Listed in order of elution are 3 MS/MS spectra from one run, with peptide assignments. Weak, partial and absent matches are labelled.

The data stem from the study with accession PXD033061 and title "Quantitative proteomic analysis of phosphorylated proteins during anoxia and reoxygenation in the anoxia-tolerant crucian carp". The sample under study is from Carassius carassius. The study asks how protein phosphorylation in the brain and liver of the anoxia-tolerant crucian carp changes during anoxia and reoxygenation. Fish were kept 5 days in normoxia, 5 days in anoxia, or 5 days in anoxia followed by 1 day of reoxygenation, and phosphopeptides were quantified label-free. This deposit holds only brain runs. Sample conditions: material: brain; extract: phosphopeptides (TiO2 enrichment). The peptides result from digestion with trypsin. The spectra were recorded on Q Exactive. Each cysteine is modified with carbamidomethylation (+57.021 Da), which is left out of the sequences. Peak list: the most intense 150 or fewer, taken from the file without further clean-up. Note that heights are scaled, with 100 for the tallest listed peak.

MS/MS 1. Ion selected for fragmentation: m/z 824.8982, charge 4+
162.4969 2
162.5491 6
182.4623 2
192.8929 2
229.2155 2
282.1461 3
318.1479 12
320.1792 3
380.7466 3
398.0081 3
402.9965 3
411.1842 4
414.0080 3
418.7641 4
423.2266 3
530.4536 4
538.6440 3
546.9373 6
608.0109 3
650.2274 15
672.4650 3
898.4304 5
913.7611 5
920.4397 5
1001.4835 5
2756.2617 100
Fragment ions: 411.18 (y6++), 920.44 (y7 +V), 2756.26 (b23), 898.43 (y15-H2O++)
What it could be:
1. GWFPFSYTRMIPEPDSSKLHVS[Phospho]LQHTR 0.35
2. GWFPFSYTRMIPEPDSSKLHVSLQHT[Phospho]R 0.20
3. another sequence or form 0.45

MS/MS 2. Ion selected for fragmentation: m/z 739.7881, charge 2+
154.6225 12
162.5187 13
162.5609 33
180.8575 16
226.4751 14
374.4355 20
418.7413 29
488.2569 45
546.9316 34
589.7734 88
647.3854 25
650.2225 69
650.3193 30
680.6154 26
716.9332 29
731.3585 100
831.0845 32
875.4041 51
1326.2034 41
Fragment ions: 488.26 (y5), 731.36 (y7 +GW), 875.40 (y9 +GS), 589.77 (y12-H3PO4++)
What it could be:
1. DSSFS[Phospho]GSGWGAGQR 0.55
2. DSS[Phospho]FSGSGWGAGQR 0.25
3. DS[Phospho]SFSGSGWGAGQR 0.05

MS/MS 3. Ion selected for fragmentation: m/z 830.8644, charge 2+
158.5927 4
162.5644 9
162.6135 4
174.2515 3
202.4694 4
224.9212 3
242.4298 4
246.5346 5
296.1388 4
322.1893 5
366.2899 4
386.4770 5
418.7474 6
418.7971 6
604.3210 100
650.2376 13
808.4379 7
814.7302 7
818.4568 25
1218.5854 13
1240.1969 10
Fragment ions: 322.19 (y2 +FR), 604.32 (y5 +PAN), 818.46 (y7 +TL), 1218.59 (y11-H3PO4)
What it could be:
1. GVTSDS[Phospho]SETLPANFR 0.55
2. GVTSDSS[Phospho]ETLPANFR 0.20
3. GVTS[Phospho]DSSETLPANFR 0.05
4. another sequence or form 0.20